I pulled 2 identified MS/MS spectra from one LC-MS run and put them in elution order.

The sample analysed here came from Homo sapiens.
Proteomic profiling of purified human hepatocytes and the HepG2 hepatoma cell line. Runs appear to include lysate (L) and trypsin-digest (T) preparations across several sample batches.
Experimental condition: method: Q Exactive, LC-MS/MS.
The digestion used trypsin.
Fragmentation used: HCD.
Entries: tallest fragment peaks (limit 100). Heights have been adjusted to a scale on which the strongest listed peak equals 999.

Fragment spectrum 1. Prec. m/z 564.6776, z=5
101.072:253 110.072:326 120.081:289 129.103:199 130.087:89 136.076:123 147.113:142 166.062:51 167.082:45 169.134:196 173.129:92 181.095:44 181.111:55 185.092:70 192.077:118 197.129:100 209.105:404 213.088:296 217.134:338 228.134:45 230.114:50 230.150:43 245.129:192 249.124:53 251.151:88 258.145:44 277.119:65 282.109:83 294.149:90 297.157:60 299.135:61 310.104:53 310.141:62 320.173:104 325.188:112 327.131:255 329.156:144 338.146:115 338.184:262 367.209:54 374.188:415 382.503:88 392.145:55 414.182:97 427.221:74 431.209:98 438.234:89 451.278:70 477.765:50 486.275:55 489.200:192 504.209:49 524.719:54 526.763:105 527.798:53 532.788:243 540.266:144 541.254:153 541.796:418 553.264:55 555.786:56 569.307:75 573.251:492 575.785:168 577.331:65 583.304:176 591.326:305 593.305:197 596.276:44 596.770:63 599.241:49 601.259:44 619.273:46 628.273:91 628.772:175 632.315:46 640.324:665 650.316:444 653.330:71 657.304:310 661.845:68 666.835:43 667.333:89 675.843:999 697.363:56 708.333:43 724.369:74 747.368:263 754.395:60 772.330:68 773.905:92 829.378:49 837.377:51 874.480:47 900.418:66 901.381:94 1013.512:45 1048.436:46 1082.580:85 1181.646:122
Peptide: SIHLSDERNLNAPVQPFEDPEHM(ox)K
Certainty: almost certain, 99%
Identified fragments: 675.843 b(12)^2+ | 640.324 b(11)^2+ | 573.251 y(9)^2+ | 217.134 b(4)-18^2+ | 110.072 H immonium | 657.304 y(5) | 213.088 int(DP) | 120.081 F immonium | 338.184 b(3) | 101.072 Q immonium | 129.103 y(1)-18 | 593.305 y(5)-64 | 169.134 int(PV-28) | 489.200 int(PFED) | 245.129 int(PF) | 583.304 b(10)^2+ | 628.772 y(10)-17^2+ | 541.254 y(9)-64^2+ | 329.156 y(5)^2+ | 147.113 y(1) | 325.188 int(PVQ) | 526.763 b(9)^2+ | 320.173 b(3)-18 | 197.129 int(PV) | 431.209 y(3) | 414.182 y(3)-17 | 901.381 y(7) | 173.129 a(2) | 773.905 b(14)^2+ | 628.273 y(10)-18^2+ | 294.149 y(2) | 130.087 y(1)-17 | 667.333 b(12)-17^2+ | 251.151 int(IH) | 382.503 y(9)^3+ | 569.307 int(PVQPF) | 427.221 b(11)^3+ | 724.369 b(13)^2+ | 653.330 b(6) | 185.092 int(DP-28) | 772.330 y(6) | 277.119 y(2)-17 | 297.157 y(5)-64^2+ | 392.145 int(FED) | 367.209 y(3)-64 | 837.377 y(7)-64 | 1048.436 y(8) | 228.134 int(NL) | 708.333 y(6)-64 | 666.835 b(12)-18^2+ | 230.150 y(2)-64

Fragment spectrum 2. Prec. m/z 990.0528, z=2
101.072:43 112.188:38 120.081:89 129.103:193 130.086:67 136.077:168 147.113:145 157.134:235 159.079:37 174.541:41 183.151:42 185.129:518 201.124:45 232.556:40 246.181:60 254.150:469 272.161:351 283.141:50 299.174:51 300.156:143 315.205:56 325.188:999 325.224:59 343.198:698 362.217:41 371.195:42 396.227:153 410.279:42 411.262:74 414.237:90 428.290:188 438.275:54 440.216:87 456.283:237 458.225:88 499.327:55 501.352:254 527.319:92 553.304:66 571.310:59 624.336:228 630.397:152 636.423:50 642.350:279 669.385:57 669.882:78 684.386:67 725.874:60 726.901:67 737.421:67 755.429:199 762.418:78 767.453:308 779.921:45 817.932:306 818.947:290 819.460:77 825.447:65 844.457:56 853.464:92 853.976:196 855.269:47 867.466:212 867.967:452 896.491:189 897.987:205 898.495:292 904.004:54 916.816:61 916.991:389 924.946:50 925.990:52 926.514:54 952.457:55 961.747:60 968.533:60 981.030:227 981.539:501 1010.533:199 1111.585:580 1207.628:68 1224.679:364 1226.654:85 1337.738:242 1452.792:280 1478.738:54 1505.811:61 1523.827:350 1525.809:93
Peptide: ALSAIADLLTNEHERVVK
Certainty: almost certain, 99%
Identified fragments: 325.188 b(4)-18 | 343.198 b(4) | 1111.585 y(9) | 185.129 b(2) | 981.539 precursor-17^2+ | 254.150 b(3)-18 | 916.991 b(17)^2+ | 1224.679 y(10) | 272.161 b(3) | 1523.827 y(13) | 767.453 y(6) | 817.932 b(15)^2+ | 898.495 y(16)^2+ isotope | 818.947 y(14)^2+ | 1452.792 y(12) | 642.350 b(7) | 501.352 y(4) | 1337.738 y(11) | 456.283 b(5) | 157.134 a(2) | 624.336 b(7)-18 | 981.030 precursor-18^2+ | 867.466 b(16)^2+ | 897.987 y(16)^2+ | 755.429 b(8) | 1010.533 y(8) | 129.103 y(1)-18 | 896.491 y(7) | 428.290 a(5) | 630.397 y(5) | 147.113 y(1) | 300.156 int(IAD) | 527.319 b(6) | 458.225 int(LTNE) | 669.882 y(11)^2+ isotope | 762.418 y(13)^2+ | 1207.628 y(10)-17 | 726.901 y(12)^2+ | 130.086 y(1)-17 | 737.421 b(8)-18 | 1505.811 y(13)-18 | 246.181 y(2) | 669.385 y(11)^2+ | 315.205 a(4) | 499.327 a(6) | 438.275 b(5)-18 | 1478.738 b(14) | 201.124 int(LS) | 371.195 int(AIAD)